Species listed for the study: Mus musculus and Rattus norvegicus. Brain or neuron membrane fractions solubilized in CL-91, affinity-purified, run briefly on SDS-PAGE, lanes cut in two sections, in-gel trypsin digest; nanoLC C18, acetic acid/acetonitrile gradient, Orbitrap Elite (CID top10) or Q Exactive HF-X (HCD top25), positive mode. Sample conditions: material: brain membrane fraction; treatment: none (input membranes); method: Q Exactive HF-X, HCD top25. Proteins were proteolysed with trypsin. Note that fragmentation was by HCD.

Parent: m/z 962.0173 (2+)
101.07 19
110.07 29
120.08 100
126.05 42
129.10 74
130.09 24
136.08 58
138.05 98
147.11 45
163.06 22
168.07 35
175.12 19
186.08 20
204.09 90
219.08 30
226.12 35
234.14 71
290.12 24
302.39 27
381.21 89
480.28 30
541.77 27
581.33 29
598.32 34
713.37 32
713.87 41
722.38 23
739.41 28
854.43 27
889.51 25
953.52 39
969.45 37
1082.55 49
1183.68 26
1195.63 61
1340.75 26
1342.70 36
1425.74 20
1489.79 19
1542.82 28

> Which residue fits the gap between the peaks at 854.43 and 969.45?
A residue mass of 115.03, that of aspartate (D), matches the observed gap of 115.02.

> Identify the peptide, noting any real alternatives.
{"TLGVRPDDDLLFTVFSK": "very strong, 99%"}

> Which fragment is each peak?
immonium F (120.08), y1-H2O (129.10), y1-NH3 (130.09), y1 (147.11), y2 (234.14), y3 (381.21), y4 (480.28), b10++ (541.77), y5 (581.33), b11++ (598.32), b13-H2O++ (713.37), b13-NH3++ (713.87), b13++ (722.38), b7 (739.41), b8 (854.43), b9 (969.45), b10 (1082.55), b11 (1195.63), b12 (1342.70), b13-H2O (1425.74), b14 (1542.82)

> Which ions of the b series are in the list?
b7, b8, b9, b10, b11, b12, b13 and b14.

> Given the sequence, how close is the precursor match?
We calculate m/z 962.0147, so the error is +2.7 ppm.